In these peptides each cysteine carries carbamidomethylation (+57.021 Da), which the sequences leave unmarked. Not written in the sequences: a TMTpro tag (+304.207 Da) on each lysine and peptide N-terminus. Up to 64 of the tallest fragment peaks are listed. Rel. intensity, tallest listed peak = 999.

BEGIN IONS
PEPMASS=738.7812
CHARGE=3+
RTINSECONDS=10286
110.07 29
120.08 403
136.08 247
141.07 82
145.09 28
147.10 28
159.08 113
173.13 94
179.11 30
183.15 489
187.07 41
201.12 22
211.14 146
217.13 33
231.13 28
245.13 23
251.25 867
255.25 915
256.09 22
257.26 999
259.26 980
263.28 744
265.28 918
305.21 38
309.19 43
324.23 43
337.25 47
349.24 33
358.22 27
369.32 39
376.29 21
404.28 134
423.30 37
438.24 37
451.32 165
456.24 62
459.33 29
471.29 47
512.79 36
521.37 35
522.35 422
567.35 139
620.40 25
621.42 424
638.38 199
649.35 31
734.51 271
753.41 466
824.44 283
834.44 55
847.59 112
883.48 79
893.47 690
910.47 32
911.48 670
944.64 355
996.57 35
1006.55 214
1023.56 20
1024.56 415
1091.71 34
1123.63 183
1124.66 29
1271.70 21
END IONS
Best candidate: VYADASLVFPLLVAK, 99%
PTMs: only the fixed ones
Elemental formula: C94[13C]14H174N18[15N]4O26
Theoretical neutral mass: 2213.3321 Da
Error: -4.6 ppm
Explained intensity: 51%
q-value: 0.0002
Species: Cricetulus griseus
Order not fixed by the main ion series: none
Labelled peaks: b6-18 893.47 | b6 911.48 | internal PL-28 183.15 | b4 753.41 | y3 621.42 | y2 522.35 | b7 1024.56 | imm F 120.08 | y6 944.64 | b5 824.44 | y4 734.51 | imm Y 136.08 | b7-18 1006.55 | b3 638.38 | b8 1123.63 | y1 451.32 | internal PL 211.14 | b2 567.35 | b1 404.28 | y5 847.59 | a6 883.48 | internal FPLL 471.29 | internal PLL 324.23 | internal AD 187.07 | intact tag 305.21 | a7 996.57 | y7 1091.71 | internal FP-28 217.13 | internal FP 245.13

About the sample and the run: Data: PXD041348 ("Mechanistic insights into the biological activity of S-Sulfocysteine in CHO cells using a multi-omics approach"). Sampled organism(s): Cricetulus griseus. The sample: run type: fraction series; strain: CHO-K1 GS; material: cells; extract: tryptic peptides, high pH reversed-phase fraction; fraction: fraction 4. Enzymatic digestion was performed using trypsin. Acquired on timsTOF Pro.